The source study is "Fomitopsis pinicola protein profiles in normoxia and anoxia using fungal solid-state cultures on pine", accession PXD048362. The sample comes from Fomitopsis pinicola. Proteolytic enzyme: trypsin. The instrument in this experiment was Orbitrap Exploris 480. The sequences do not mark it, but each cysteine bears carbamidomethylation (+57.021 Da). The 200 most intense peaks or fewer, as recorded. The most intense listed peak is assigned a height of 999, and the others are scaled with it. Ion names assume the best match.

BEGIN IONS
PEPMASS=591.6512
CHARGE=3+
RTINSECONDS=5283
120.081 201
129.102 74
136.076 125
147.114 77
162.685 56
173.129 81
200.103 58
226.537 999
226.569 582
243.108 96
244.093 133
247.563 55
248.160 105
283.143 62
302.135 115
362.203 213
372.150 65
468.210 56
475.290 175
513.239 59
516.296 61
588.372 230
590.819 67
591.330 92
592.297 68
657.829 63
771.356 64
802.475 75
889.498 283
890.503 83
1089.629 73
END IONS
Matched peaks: 147.11 y1 +K, 248.16 y2 +T, 362.20 y3 +N, 475.29 y4 +I, 588.37 y5 +L, 802.48 y7 +DV, 889.50 y8 +S, 1089.63 y10 +SL, 243.11 b3 +GAN, 372.15 b4 +E, 771.36 b8, 129.10 y1-H2O, 468.21 b5-NH3, 302.14 internal SDV, 890.50 y8+i
Candidate: GANELAQSLSDVLINTK, firm
Mods: none
Theoretical neutral mass: 1771.9316 Da
Intensity explained: 39%
Bond coverage: 11 of 16
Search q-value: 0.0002
Order not shown by the fragments: G1-N3, L5-Q7, D11-V12